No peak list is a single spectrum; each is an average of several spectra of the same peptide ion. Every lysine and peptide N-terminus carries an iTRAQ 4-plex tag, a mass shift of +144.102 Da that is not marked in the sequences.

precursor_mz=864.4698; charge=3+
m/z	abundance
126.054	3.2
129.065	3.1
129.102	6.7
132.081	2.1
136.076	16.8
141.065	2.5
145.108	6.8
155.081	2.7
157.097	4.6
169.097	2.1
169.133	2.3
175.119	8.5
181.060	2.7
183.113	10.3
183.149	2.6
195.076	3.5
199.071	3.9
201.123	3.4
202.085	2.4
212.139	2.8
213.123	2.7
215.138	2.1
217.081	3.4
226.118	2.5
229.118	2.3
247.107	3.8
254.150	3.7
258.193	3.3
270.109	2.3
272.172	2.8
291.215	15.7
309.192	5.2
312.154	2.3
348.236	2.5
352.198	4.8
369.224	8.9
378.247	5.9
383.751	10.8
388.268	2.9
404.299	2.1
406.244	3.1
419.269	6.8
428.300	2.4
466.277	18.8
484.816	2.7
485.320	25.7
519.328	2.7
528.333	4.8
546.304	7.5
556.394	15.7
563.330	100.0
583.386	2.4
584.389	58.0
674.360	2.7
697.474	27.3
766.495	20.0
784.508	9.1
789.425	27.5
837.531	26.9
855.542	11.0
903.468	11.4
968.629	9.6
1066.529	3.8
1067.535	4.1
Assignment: ILGGVISAISEAAAQYNPEPPPPR (0.99)
Modifications: only the fixed ones
Chemical formula: C114[13C]3H187N30[15N]O35
Backbone bonds with an ion: 16 of 23
Peak identities:
| m/z | ion |
|---|---|
| 129.10 | internal-GV-CO |
| 136.08 | immonium Y |
| 145.11 | cleaved tag |
| 157.10 | internal-GV |
| 175.12 | y1 |
| 183.11 | internal-IS-H2O |
| 199.07 | internal-SE-H2O |
| 201.12 | internal-IS |
| 217.08 | internal-SE |
| 258.19 | b1 |
| 272.17 | y2 |
| 352.20 | y3-NH3 |
| 369.22 | y3 |
| 428.30 | b3 |
| 466.28 | y4 |
| 485.32 | b4 |
| 546.30 | y5-NH3 |
| 556.39 | a5 |
| 563.33 | y5 |
| 584.39 | b5 |
| 674.36 | y6-H2O |
| 697.47 | b6 |
| 766.50 | b7-H2O |
| 784.51 | b7 |
| 789.43 | y7 |
| 837.53 | b8-H2O |
| 855.54 | b8 |
| 903.47 | y8 |
| 968.63 | b9 |
| 1066.53 | y9 |
| 1067.54 | y9 M+1 |

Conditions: The sample comes from Plasmodium falciparum. MS/MS fragmentation: HCD.